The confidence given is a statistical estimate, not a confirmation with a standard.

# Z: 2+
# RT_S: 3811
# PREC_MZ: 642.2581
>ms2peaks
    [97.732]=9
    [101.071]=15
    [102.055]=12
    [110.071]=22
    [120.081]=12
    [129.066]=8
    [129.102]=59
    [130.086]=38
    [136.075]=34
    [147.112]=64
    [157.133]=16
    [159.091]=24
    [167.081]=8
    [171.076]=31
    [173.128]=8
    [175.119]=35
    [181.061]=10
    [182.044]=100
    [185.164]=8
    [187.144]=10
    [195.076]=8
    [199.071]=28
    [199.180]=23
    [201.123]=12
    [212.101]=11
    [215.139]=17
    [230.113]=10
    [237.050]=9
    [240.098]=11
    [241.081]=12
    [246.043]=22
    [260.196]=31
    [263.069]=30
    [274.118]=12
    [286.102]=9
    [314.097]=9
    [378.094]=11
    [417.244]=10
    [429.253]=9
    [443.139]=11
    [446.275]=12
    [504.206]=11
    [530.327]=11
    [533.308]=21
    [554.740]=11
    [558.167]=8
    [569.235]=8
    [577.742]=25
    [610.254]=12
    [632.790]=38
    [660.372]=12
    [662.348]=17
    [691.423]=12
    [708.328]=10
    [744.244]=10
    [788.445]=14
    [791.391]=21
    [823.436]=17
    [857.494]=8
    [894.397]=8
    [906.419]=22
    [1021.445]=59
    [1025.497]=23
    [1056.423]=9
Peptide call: DM(ox)DDEESWIK
Match probability: 99%
Next best: none close
Intensity explained: 40% | Bond coverage: 8 of 9 | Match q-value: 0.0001 | Source protein: Spectrin alpha chain, non-erythrocytic 1 (Sptan1, P16546) | Stretches of unproven order: D1-M2
Assignments: y1 at 147.11; y1-H2O at 129.10; y8 at 1021.45; y1-NH3 at 130.09; y2 at 260.20; b2 at 263.07; b2-CH4SO at 199.07; imm. W at 159.09; y7 at 906.42; y4 at 533.31; y6 at 791.39; y5 at 662.35; y3 at 446.28; precursor-CH4SO^2 at 610.25; imm. E at 102.06; b3 at 378.09; b3-CH4SO at 314.10; y3-NH3 at 429.25; b5-CH4SO at 558.17

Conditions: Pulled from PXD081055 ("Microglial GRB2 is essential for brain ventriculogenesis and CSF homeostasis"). Species: Mus musculus. Sample details: material: whole brain; genotype: wild type (Grb2 fl/fl control). Proteins were proteolysed with trypsin. The instrument was Q Exactive Plus, and the fragmentation method was HCD.